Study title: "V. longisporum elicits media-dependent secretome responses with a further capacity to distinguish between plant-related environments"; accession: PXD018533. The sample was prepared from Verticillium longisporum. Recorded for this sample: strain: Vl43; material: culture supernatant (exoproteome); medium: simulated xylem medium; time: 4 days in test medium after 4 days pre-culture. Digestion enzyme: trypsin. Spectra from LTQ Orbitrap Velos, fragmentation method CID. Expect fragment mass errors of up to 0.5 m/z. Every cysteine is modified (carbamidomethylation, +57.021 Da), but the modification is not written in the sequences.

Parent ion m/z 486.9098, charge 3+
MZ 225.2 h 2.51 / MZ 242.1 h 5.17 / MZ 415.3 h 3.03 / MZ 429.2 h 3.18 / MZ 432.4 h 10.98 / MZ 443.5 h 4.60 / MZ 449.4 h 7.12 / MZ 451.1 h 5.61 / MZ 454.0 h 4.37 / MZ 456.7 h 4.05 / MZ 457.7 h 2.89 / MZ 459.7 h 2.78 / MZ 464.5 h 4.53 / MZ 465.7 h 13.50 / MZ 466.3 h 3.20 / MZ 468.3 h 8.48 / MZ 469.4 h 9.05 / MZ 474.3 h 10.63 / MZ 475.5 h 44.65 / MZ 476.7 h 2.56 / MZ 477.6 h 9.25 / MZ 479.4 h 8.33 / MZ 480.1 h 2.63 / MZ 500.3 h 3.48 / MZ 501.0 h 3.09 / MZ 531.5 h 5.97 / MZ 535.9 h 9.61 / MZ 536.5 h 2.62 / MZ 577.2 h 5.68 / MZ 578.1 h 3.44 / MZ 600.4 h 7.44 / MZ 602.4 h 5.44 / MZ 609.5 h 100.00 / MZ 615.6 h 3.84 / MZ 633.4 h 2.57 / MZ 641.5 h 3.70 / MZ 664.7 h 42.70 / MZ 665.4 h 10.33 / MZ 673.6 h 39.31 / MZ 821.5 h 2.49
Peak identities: y3 432.4, y4 531.5, y5 602.4, y7++ 479.4, y8++ 535.9, y9++ 609.5, y10++ 673.6, b2 242.1, y3-NH3 415.3, a4 474.3
Plausible peptides:
1. IQM[+15.9949]LHW[+31.9898]AVQER - strong, 85%
Modified residues: oxidation on M3 and dioxidation on W6
Chemical formula: C63H99N19O19S
Mass error: -0.7 ppm
Intensity explained: 47%
Backbone bonds with an ion: 7 of 10